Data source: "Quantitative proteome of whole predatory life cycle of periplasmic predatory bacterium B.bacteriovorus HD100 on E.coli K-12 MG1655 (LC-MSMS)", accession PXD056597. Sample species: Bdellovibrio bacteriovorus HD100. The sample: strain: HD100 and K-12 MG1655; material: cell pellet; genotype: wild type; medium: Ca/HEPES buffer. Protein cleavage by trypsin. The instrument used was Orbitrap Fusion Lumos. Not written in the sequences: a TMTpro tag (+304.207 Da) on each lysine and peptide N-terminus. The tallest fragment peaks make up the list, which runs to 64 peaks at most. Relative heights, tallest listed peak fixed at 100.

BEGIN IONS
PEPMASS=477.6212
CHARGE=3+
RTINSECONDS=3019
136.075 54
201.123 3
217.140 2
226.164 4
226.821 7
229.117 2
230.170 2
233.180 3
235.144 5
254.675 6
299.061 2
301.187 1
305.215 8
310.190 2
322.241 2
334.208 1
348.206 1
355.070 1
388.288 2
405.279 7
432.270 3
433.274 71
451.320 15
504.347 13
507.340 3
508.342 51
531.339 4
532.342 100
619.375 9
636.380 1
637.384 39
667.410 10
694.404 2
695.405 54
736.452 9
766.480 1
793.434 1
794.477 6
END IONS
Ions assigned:
| m/z | ion |
|---|---|
| 451.320 | y1 +K |
| 226.164 | y1^2+ |
| 508.342 | y2 +G |
| 254.675 | y2^2+ |
| 637.384 | y3 +E |
| 736.452 | y4 +V |
| 433.274 | b1 +Q |
| 532.342 | b2 +V |
| 695.405 | b3 +Y |
| 794.477 | b4 +V |
| 619.375 | y3-H2O |
| 310.190 | y3-H2O^2+ |
| 405.279 | a1 |
| 504.347 | a2 |
| 667.410 | a3 |
| 766.480 | a4 |
| 201.123 | internal VE-CO |
| 229.117 | internal VE |
| 136.075 | imm. Y |
| 305.215 | cleaved tag |
Assignment: QVYVEGK (near certain)
Chemical formula: C53[13C]14H109N11[15N]4O18
Matched intensity: 91%
Organism: Bdellovibrio bacteriovorus
Measured neutral mass: 1429.842 Da